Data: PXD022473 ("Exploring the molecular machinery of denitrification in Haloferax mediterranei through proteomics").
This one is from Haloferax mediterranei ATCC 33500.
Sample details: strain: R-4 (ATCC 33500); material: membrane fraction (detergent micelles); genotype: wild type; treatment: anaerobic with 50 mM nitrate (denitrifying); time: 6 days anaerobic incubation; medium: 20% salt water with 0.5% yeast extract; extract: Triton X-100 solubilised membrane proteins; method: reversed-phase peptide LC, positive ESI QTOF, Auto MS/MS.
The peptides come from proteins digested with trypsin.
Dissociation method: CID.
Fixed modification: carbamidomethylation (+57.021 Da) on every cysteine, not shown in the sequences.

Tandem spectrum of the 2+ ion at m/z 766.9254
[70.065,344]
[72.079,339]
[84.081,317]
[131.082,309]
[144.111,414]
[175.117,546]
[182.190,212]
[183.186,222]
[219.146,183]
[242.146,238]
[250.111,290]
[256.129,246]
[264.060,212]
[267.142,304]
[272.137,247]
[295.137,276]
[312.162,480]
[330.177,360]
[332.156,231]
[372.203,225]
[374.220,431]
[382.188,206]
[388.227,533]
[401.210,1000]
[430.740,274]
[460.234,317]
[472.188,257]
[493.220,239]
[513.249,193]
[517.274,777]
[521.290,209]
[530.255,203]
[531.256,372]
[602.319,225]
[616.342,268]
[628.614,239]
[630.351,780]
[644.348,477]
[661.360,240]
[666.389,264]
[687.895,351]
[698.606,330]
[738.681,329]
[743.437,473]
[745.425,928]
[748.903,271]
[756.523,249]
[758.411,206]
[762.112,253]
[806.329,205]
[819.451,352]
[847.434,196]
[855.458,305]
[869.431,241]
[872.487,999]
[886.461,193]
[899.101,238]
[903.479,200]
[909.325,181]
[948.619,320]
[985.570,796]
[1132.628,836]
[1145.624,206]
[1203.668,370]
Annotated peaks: 175.117 y1+ | 388.227 y3+ | 517.274 y4+ | 630.351 y5+ | 743.437 y6+ | 872.487 y7+ | 985.570 y8+ | 1132.628 y9+ | 1203.668 y10+ | 687.895 y11++ | 330.177 b3+ | 401.210 b4+ | 661.360 b6+ | 903.479 b8+ | 1145.624 b10+ | 855.458 y7-NH3+ | 312.162 b3-H2O+ | 531.256 b5-NH3+ | 644.348 b6-NH3+ | 886.461 b8-NH3+ | 131.082 a2+ | 758.411 parent-NH3++ | 72.079 imm. V
Candidate: ASK(+43.01)AFLELLENVR (confidence 0.45); alternatively (+43.01)-ASKAFLELLENVR (confidence 0.45)
Too few site-determining ions to place the modification firmly.
Source protein: Large ribosomal subunit protein uL22 (rpl22P, I3R7Q4) | Protein positions: 85-97 | Organism: Haloferax mediterranei | Observed mass: 1531.836 Da